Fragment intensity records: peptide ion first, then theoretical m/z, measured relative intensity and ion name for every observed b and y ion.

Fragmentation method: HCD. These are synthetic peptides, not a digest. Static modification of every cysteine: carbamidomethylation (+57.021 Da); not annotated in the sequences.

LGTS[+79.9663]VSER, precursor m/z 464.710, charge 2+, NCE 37
171.113	23	b(2)
175.119	100	y(1)
272.160	3	b(3)
304.162	9	y(2)
391.194	78	y(3)
490.262	34	y(4)
657.260	4	y(5)
815.329	5	y(7)

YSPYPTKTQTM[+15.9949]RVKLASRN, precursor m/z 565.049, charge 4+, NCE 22
251.103	44	b(2)
582.993	39	y(15)+++
637.347	5	y(16)+++
669.698	100	y(17)+++
698.709	10	y(18)+++

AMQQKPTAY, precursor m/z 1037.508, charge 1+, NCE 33
203.085	33	b(2)
253.118	3	y(2)
331.143	100	b(3)
354.166	5	y(3)
451.219	43	y(4)
459.202	59	b(4)
579.314	49	y(5)
587.297	13	b(5)
684.350	12	b(6)
707.372	6	y(6)
785.397	11	b(7)
835.431	4	y(7)
856.435	18	b(8)

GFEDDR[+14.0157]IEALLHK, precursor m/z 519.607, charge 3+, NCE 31
147.113	5	y(1)
205.097	16	b(2)
284.172	15	y(2)
397.256	5	y(3)
497.314	5	y(8)++
510.340	2	y(4)
554.827	22	y(9)++
581.377	5	y(5)
612.341	38	y(10)++
676.862	100	y(11)++
710.420	3	y(6)
734.310	1	b(6)

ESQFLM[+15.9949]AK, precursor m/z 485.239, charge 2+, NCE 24
147.113	8	y(1)
217.082	7	b(2)
218.150	31	y(2)
313.173	2	y(5)++
345.140	4	b(3)
365.185	72	y(3)
377.202	14	y(6)++
420.718	6	y(7)++
478.269	89	y(4)
492.209	2	b(4)
625.338	100	y(5)
753.396	19	y(6)
840.428	5	y(7)

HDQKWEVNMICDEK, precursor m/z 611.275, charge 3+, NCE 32
147.113	48	y(1)
253.093	60	b(2)
276.155	68	y(2)
332.652	2	y(5)++
348.167	23	b(5)++
381.152	24	b(3)
391.182	25	y(3)
398.172	16	y(6)++
412.688	45	b(6)++
455.194	2	y(7)++
462.222	42	b(7)++
509.247	34	b(4)
519.244	20	b(8)++
551.213	100	y(4)
584.764	25	b(9)++
641.306	7	b(10)++
664.297	81	y(5)
695.326	15	b(5)
726.336	7	y(11)++
778.835	15	b(12)++
795.338	58	y(6)
824.369	26	b(6)
843.356	3	b(13)++
847.879	9	y(13)++
909.380	89	y(7)
923.437	13	b(7)
1008.449	38	y(8)
1037.480	9	b(8)
1137.491	23	y(9)
1168.520	7	b(9)
1323.571	11	y(10)